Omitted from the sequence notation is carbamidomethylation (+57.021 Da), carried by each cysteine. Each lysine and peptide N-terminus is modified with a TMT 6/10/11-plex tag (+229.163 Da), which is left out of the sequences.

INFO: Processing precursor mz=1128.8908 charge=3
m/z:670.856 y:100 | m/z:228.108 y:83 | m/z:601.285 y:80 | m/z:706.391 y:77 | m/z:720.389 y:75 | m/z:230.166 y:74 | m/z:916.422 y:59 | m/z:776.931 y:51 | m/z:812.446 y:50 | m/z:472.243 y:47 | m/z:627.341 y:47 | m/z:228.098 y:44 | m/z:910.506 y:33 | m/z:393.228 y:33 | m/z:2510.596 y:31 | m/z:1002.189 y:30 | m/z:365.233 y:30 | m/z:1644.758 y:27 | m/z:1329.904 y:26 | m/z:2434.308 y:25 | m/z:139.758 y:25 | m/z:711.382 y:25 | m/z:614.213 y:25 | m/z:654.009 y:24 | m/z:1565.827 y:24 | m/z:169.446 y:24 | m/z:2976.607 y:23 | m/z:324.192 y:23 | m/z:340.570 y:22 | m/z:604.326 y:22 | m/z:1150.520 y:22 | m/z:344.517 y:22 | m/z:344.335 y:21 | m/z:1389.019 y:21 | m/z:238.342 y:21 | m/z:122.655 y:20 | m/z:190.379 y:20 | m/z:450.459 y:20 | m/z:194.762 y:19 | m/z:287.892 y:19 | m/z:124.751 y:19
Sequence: YPNKYESVIATLCENLDSLDEPEAR 0.90
Molecular formula: C142[13C]8H236N34[15N]2O50S
Mass error: -13.4 ppm
Bond coverage: 10 of 24
Protein match: AP-1 complex subunit beta-1 (Ap1b1, O35643)
Neutral mass: 3383.651 Da
Residues whose order the peaks leave open: P2-N3, K4-E6, T11-D17, S18-D20, P22-R25
Matched peaks: 472.243 = y4, 601.285 = y5, 916.422 = y8, 393.228 = b1, 604.326 = b3, 627.341 = b6^2+, 670.856 = b7^2+, 720.389 = b8^2+, 776.931 = b9^2+, 812.446 = b10^2+, 711.382 = b8-H2O^2+, 910.506 = b12-H2O^2+, 365.233 = a1, 230.166 = intact tag

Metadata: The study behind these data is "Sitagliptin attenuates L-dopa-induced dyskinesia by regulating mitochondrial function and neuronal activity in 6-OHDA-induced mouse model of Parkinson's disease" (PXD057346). Taxon: Mus musculus. Conditions of this sample: run type: fraction series; material: striatum; mixed conditions: vehicle + L-dopa and sitagliptin + L-dopa; fraction: fraction 05. Protease used: trypsin. Recorded with HCD fragmentation (instrument: Orbitrap Exploris 240).